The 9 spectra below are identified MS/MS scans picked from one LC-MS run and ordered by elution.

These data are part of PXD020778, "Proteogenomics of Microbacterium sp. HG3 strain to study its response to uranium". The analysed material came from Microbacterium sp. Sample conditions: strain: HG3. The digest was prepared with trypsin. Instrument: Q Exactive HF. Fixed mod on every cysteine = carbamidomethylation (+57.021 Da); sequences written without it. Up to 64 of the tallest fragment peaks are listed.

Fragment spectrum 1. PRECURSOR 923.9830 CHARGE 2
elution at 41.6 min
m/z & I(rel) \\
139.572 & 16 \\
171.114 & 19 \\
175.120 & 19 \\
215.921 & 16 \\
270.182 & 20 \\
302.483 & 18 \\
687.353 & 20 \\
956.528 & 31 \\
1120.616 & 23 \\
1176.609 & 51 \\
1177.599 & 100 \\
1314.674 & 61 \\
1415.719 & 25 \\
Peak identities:
  171.114 b2
  175.120 y1
  270.182 b3
  687.353 y7
  956.528 y10
  1176.609 y12
Putative peptide: VAVYTHGYGLVAAAGNQR (prob. 90%)
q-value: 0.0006

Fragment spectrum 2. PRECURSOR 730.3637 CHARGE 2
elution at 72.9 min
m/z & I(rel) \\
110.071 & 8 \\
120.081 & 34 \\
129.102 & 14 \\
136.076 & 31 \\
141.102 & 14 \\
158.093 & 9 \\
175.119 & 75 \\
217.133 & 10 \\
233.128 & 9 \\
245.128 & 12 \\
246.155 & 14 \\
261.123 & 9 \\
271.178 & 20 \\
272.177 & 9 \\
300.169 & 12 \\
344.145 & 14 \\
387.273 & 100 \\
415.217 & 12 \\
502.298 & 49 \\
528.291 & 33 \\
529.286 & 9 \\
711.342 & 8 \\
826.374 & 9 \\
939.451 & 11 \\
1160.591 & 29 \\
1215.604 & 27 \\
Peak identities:
  120.081 imm(F)
  136.076 imm(Y)
  158.093 y1-17
  175.119 y1
  217.133 a2
  245.128 b2
  711.342 y6
  826.374 y7
  939.451 y8
  1215.604 y10
Putative peptide: FPYLIDQASYSR (prob. 90%)
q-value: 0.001

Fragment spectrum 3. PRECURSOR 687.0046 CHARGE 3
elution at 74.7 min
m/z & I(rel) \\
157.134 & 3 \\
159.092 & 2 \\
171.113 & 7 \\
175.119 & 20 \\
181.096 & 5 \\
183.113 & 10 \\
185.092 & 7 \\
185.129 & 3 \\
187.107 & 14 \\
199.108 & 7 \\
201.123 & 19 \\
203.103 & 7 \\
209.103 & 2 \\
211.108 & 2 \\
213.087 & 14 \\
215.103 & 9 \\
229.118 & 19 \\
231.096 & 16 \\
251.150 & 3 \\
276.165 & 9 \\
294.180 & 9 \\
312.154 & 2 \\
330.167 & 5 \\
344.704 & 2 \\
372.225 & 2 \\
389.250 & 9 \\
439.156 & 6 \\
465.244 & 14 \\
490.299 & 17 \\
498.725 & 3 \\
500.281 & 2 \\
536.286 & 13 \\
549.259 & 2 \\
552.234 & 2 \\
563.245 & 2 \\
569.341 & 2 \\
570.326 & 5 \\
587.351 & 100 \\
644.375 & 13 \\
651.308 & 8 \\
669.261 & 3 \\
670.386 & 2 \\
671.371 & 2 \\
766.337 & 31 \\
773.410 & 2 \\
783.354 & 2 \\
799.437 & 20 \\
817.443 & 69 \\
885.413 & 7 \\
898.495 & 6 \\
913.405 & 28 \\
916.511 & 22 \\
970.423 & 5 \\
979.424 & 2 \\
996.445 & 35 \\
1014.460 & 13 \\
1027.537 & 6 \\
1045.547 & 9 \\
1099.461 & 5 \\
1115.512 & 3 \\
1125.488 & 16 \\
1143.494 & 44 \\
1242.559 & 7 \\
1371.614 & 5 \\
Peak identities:
  171.113 int(TP-28)
  175.119 y1
  181.096 int(TP-18)
  187.107 a2
  199.108 int(TP)
  201.123 int(EV-28)
  203.103 int(TE-28)
  209.103 int(HA)
  211.108 int(EV-18)
  213.087 int(TE-18)
  215.103 b2
  229.118 int(EV)
  231.096 int(TE)
  251.150 int(LH)
  276.165 y2
  294.180 y5(2+)
  312.154 int(TEV-18)
  330.167 int(TEV)
  344.704 y6(2+)
  372.225 y3-17
  389.250 y3
  439.156 int(HADD)
  465.244 b4
  490.299 y4
  498.725 b9-18(2+)
  536.286 b5
  563.245 b10-18(2+)
  569.341 y5-18
  570.326 y5-17
  587.351 y5
  651.308 b6
  670.386 y6-18
  671.371 y6-17
  766.337 b7
  799.437 y7-18
  817.443 y7
  885.413 a8
  898.495 y8-18
  913.405 b8
  916.511 y8
  996.445 b9-18
  1014.460 b9
  1027.537 y9-18
  1045.547 y9
  1125.488 b10-18
  1143.494 b10
  1242.559 b11
  1371.614 b12
Putative peptide: DVLHADDFTEVETPTLTR (prob. 99%)
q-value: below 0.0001

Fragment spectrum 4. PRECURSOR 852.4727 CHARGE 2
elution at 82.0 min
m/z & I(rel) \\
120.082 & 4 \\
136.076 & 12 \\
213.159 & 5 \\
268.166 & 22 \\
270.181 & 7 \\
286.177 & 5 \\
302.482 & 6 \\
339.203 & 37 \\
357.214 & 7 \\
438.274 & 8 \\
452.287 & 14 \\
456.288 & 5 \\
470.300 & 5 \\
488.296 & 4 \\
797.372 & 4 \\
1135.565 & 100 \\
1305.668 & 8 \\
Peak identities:
  136.076 imm(Y)
  213.159 int(VI)
  268.166 b3-18
  270.181 int(VIG)
  286.177 b3
  339.203 int(IPGA)
  357.214 int(SVIG)
  438.274 b5-18
  456.288 b5
  797.372 y7
  1135.565 y11
  1305.668 y13
Putative peptide: VSVIGIPGALAASEYEK (prob. 85%)

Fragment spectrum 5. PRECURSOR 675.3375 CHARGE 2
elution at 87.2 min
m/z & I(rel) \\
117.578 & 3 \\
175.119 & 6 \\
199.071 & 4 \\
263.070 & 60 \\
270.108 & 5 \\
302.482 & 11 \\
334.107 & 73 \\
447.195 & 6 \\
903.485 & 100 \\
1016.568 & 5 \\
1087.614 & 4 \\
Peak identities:
  175.119 y1
  199.071 b2-64
  263.070 b2
  270.108 b3-64
  334.107 b3
  447.195 b4
  903.485 y8
  1016.568 y9
  1087.614 y10
Putative peptide: M(ox)DALPFGVAAWR (prob. 90%)
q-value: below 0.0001

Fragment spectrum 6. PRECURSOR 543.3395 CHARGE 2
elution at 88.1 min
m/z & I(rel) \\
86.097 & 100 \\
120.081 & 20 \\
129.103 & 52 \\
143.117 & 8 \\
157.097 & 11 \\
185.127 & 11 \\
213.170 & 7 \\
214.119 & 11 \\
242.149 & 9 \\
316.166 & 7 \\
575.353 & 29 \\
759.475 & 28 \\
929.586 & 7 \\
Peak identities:
  86.097 imm(L/I)
  120.081 imm(F)
  129.103 a2
  157.097 b2
  185.127 int(LA)
  214.119 b3
  242.149 int(GLA)
  316.166 int(PAF)
  575.353 y5
  759.475 y7
  929.586 y9
Putative peptide: GVGLALPAFIK (prob. 90%)
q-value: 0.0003

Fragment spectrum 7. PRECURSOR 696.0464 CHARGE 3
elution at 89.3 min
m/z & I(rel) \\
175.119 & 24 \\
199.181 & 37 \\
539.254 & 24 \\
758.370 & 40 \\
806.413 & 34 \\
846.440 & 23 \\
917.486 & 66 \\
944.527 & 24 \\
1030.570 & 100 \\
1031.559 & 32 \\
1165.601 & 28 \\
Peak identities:
  175.119 y1
  539.254 b6
  806.413 b9
  846.440 y7
  917.486 y8
  1030.570 y9
Putative peptide: TGAHATPLGHILAEMQVLAR (prob. 90%)
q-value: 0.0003

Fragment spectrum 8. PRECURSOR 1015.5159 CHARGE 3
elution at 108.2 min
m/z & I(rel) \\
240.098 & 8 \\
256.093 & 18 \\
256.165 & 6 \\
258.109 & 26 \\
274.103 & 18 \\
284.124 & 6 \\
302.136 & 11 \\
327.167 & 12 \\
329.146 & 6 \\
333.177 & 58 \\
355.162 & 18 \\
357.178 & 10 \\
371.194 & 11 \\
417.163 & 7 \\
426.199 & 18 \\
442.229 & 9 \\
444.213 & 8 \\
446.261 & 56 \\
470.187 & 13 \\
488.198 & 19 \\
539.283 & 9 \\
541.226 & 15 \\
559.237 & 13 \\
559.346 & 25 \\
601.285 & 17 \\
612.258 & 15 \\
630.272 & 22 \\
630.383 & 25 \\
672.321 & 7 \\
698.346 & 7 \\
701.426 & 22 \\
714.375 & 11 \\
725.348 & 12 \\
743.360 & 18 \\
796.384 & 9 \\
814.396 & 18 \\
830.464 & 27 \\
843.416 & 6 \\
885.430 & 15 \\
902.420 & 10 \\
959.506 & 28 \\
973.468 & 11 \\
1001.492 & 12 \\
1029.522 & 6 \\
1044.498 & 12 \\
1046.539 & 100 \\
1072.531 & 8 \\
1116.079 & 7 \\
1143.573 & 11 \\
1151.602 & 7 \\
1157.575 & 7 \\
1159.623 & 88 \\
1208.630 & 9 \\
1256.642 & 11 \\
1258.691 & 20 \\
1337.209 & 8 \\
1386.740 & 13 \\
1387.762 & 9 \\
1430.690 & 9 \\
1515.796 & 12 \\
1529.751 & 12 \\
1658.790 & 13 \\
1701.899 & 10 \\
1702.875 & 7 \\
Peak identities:
  240.098 int(EQ-18)
  256.093 b3-18
  256.165 int(AAL)
  258.109 int(EQ)
  274.103 b3
  284.124 int(DSV-18)
  302.136 int(DSV)
  333.177 y3
  355.162 b4-18
  357.178 int(VEQ)
  371.194 int(DAAL)
  417.163 int(DSVD)
  444.213 int(SVEQ)
  446.261 y4
  470.187 b5-18
  488.198 b5
  541.226 b6-18
  559.237 b6
  559.346 y5
  612.258 b7-18
  630.272 b7
  630.383 y6
  672.321 b15(2+)
  701.426 y7
  725.348 b8-18
  743.360 b8
  796.384 b9-18
  814.396 b9
  830.464 y8
  885.430 b10
  959.506 y9
  1029.522 y10-17
  1046.539 y10
  1116.079 y22(2+)
  1151.602 y23(2+)
  1159.623 y11
  1258.691 y12
  1386.740 y13
  1430.690 b16
  1515.796 y14
  1529.751 b17
  1658.790 b18
  1701.899 y16
Putative peptide: ADSVDAALAASAGDKSVEQVISEEAAIIGEK (prob. 99%)
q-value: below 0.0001

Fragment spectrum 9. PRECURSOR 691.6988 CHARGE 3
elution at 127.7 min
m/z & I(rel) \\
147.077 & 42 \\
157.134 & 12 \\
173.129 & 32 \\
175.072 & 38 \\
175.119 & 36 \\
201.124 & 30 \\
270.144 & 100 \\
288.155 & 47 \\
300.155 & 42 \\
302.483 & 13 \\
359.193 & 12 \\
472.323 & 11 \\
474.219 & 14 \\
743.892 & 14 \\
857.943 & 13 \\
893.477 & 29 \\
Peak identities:
  147.077 a2
  173.129 int(SL-28)
  175.072 b2
  175.119 y1
  201.124 int(SL)
  270.144 b3-18
  288.155 b3
  300.155 int(LAD)
  359.193 b4
  472.323 y4
  474.219 b5
  743.892 y13(2+)
  857.943 y15(2+)
  893.477 y16(2+)
Putative peptide: SSLADIVTDADREVEALIR (prob. 90%)
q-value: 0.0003